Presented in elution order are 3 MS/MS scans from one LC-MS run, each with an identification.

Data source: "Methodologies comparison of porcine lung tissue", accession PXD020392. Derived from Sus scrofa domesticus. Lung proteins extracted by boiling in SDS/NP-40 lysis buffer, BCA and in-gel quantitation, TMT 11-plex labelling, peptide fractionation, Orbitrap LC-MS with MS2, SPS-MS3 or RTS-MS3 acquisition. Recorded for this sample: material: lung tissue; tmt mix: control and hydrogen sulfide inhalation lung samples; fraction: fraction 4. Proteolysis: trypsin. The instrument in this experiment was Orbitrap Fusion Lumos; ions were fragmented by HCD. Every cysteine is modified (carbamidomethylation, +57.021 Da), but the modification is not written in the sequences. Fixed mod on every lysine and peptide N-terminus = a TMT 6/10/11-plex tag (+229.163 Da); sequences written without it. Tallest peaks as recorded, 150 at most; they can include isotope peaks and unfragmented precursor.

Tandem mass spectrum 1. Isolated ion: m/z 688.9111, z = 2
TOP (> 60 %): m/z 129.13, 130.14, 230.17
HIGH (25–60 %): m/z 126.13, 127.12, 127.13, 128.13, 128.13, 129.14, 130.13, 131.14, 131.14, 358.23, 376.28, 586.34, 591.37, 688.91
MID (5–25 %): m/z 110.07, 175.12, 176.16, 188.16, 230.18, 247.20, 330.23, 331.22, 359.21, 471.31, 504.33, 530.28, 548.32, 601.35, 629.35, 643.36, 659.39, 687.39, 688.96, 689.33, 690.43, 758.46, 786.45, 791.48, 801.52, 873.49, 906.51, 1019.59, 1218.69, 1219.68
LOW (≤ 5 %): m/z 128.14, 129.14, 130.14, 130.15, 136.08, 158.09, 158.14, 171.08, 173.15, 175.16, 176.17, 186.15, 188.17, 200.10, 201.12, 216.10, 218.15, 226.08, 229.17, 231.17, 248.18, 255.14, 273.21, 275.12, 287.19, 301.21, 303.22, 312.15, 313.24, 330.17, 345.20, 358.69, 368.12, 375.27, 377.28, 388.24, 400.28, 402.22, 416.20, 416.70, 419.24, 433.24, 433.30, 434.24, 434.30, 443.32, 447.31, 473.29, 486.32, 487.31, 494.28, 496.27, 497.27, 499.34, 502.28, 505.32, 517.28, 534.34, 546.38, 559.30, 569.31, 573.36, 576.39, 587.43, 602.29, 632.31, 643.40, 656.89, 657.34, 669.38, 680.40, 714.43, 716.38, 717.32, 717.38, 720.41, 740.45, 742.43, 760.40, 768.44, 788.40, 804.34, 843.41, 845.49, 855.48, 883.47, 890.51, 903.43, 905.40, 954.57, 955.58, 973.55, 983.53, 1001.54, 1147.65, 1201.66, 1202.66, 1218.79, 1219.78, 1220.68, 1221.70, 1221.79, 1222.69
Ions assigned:
y1 +K: 376.28
y2 +Q: 504.33
y3 +S: 591.37
y5 +TV: 791.48
y6 +D: 906.51
y7 +L: 1019.59
b1 +Q: 358.23
b2 +L: 471.31
b3 +D: 586.34
b5 +TV: 786.45
b6 +S: 873.49
b7 +Q: 1001.54
y2-H2O: 486.32
y2-NH3: 487.31
y3-H2O: 573.36
b3-NH3: 569.31
b4-H2O: 669.38
b5-H2O: 768.44
b6-H2O: 855.48
b7-H2O: 983.53
a1: 330.23
a2: 443.32
a5: 758.46
a6: 845.49
a7: 973.55
precursor-NH3++: 680.40
precursor++: 688.91
int. TV: 201.12
int. SQ: 216.10
int. LDT-H2O: 312.15
int. LDT: 330.17
whole tag: 230.17
reporter: 126.13
reporter: 127.12
reporter: 127.13
reporter: 128.13
reporter: 128.13
reporter: 128.14
reporter: 129.13
reporter: 129.14
reporter: 129.14
reporter: 130.13
reporter: 130.14
reporter: 130.14
reporter: 130.15
reporter: 131.14
reporter: 131.14
whole tag iso1: 231.17
y1 iso1: 377.28
Match: QLDTVSQK
Reliability: confident

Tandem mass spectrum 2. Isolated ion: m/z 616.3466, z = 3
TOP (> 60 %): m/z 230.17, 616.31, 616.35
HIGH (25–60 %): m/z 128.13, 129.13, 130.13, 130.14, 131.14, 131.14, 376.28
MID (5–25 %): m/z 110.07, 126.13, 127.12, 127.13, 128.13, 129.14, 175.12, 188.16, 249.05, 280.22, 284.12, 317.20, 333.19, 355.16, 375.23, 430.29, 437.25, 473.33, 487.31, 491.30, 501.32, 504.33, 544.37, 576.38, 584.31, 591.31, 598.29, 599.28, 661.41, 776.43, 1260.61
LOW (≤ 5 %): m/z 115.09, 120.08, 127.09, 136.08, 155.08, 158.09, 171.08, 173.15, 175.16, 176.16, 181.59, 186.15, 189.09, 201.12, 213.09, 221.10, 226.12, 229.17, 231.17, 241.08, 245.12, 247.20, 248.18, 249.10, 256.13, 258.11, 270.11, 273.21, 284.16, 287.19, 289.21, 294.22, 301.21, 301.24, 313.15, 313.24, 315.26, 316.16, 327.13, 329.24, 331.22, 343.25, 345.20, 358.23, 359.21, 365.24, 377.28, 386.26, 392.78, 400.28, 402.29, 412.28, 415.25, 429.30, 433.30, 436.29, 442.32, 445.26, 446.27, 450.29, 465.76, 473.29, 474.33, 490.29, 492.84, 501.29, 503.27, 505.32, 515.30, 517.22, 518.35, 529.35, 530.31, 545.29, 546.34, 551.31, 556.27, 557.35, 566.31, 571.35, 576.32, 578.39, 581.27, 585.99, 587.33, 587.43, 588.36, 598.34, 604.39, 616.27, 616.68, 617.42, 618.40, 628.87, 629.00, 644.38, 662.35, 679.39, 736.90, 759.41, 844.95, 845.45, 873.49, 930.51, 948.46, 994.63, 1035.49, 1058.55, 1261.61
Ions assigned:
y1 +R: 175.12
y3 +LS: 375.23
y5 +TD: 591.31
y8 +LED: 948.46
y9 +S: 1035.49
y11 +PQ: 1260.61
b1 +K: 587.43
b1++: 294.22
b4++ +PQS: 450.29
b6++ +LE: 571.35
b7++ +D: 628.87
b8++ +T: 679.39
b9++ +D: 736.90
y1-NH3: 158.09
y2-NH3: 245.12
precursor+++: 616.35
whole tag: 230.17
reporter: 126.13
reporter: 127.12
reporter: 127.13
reporter: 128.13
reporter: 128.13
reporter: 129.13
reporter: 129.14
reporter: 130.13
reporter: 130.14
reporter: 131.14
reporter: 131.14
whole tag iso1: 231.17
precursor+++ iso1: 616.68
y11 iso1: 1261.61
Match: KPQSLEDTDLSR
Reliability: probable

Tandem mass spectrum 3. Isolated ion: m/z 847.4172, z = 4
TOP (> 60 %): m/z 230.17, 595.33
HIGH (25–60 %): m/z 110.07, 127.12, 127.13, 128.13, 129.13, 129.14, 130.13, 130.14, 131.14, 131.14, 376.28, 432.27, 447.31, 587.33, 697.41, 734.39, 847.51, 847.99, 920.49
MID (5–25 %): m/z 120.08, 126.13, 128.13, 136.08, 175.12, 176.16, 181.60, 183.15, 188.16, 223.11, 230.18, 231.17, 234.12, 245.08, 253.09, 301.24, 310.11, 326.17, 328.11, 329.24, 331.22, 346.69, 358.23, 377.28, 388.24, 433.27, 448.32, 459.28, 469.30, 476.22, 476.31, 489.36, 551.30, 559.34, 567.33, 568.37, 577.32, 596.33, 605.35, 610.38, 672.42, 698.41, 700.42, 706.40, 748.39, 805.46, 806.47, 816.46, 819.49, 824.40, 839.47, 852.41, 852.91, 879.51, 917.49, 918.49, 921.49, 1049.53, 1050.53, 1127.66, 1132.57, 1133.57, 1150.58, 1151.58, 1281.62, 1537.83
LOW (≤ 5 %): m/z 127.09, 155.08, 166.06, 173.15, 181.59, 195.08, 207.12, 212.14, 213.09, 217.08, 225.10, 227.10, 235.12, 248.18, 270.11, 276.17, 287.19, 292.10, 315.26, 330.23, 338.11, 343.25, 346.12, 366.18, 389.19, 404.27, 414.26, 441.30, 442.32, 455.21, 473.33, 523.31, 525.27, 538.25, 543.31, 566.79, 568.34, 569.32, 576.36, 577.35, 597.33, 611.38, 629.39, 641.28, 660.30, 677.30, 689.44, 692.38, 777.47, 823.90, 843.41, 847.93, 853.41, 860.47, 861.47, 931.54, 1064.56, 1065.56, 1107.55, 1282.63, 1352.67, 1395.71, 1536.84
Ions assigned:
y1 +K: 376.28
y2 +A: 447.31
y3 +Y: 610.38
y4 +S: 697.41
y5 +Y: 860.47
y6 +G: 917.49
y7 +F: 1064.56
y10 +SSN: 1352.67
b1 +T: 331.22
b2 +T: 432.27
b3 +Y: 595.33
b4 +P: 692.38
b5 +I: 805.46
b6 +D: 920.49
b7 +E: 1049.53
b8 +T: 1150.58
b9 +M: 1281.62
b12++ +IHD: 823.90
b13++ +G: 852.41
b2-H2O: 414.26
b3-H2O: 577.32
b8-H2O: 1132.57
b13-H2O++: 843.41
a2: 404.27
a3: 567.33
a5: 777.47
int. GP-CO: 127.09
int. GP: 155.08
int. PH-CO: 207.12
int. DE-CO: 217.08
int. HS: 225.10
int. PH: 235.12
int. DE: 245.08
int. HD: 253.09
int. DGP: 270.11
int. HDG: 310.11
int. PID: 326.17
int. DET-H2O: 328.11
int. DET: 346.12
int. IHD: 366.18
int. GPPH: 389.19
int. PIDE: 455.21
imm. H: 110.07
imm. F: 120.08
imm. Y: 136.08
whole tag: 230.17
reporter: 126.13
reporter: 127.12
reporter: 127.13
reporter: 128.13
reporter: 128.13
reporter: 129.13
reporter: 129.14
reporter: 130.13
reporter: 130.14
reporter: 131.14
reporter: 131.14
whole tag iso1: 231.17
y1 iso1: 377.28
b2 iso1: 433.27
y2 iso1: 448.32
a3 iso1: 568.34
b3 iso1: 596.33
b3 iso2: 597.33
y3 iso1: 611.38
y4 iso1: 698.41
b5 iso1: 806.47
b12++ iso1: 824.40
b13++ iso1: 852.91
b13++ iso2: 853.41
y5 iso1: 861.47
y6 iso1: 918.49
b6 iso1: 921.49
b7 iso1: 1050.53
y7 iso1: 1065.56
b8-H2O iso1: 1133.57
b8 iso1: 1151.58
b9 iso1: 1282.63
Match: TTYPIDETMIHDGPPHSSNFGYSYAK
Reliability: confident